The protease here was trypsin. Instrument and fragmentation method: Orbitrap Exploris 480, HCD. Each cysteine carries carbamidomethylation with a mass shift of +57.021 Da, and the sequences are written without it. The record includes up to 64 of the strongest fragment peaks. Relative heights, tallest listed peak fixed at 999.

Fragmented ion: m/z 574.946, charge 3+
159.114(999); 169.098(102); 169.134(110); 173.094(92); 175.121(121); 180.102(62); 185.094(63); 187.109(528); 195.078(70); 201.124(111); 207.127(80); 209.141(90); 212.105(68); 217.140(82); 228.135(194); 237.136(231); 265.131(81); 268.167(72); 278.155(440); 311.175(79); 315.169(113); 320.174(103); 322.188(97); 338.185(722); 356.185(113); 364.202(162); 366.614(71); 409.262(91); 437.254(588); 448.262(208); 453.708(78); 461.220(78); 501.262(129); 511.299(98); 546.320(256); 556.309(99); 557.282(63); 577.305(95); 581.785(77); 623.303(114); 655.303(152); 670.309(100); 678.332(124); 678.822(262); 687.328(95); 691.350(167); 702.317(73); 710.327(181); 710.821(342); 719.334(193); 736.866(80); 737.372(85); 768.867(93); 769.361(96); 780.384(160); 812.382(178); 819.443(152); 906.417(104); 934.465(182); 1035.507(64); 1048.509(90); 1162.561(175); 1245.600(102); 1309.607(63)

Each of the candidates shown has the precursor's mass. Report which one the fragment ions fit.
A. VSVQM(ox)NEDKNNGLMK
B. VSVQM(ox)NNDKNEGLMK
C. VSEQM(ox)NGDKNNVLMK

B. b and y ions matched in the spectrum: 11 for A, 15 for B and 4 for C.

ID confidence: confident, 99%
Peak labels:
a2: 159.11
b2-H2O: 169.10
b2: 187.11
internal VQ: 228.14
b3-H2O: 268.17
y2: 278.16
internal SVQ: 315.17
y4: 448.26
y5: 577.31
y10²⁺: 581.79
y11-CH4SO²⁺: 623.30
y11²⁺: 655.30
y12-CH4SO²⁺: 687.33
y6: 691.35
y12-H2O²⁺: 710.33
y12-NH3²⁺: 710.82
y12²⁺: 719.33
y13-CH4SO²⁺: 736.87
y13-CH4SO²⁺+i: 737.37
y13²⁺: 768.87
y14-CH4SO²⁺: 780.38
y14²⁺: 812.38
y7: 819.44
y8: 934.47
y9: 1048.51
y10: 1162.56
y11-CH4SO: 1245.60
y11: 1309.61